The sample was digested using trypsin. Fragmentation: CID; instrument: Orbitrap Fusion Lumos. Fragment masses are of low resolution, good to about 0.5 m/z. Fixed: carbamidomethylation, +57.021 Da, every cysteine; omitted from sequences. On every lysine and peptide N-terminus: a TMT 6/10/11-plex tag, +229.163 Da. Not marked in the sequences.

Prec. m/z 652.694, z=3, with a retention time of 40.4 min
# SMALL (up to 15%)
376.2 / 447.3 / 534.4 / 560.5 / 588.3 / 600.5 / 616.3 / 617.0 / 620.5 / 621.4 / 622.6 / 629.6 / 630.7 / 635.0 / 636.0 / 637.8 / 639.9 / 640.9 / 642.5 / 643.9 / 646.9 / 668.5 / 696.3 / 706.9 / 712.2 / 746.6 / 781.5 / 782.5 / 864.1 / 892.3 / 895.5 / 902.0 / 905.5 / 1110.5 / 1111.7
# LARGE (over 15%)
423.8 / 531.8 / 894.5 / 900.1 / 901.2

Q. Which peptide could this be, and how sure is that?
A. GSKDTDICSSAK 0.99

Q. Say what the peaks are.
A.
376.2,y1
423.8,b4^2+
447.3,y2
531.8,b6^2+
534.4,y3
588.3,b7^2+
621.4,y4
646.9,precursor-H2O^3+
668.5,b8^2+
781.5,y5
782.5,y5 isotope
894.5,y6
895.5,y6 isotope
1110.5,y8
1111.7,y8 isotope

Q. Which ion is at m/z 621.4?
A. Assignment for m/z 621.4: y4, i.e. the last 4 residues (SSAK), charge 1+.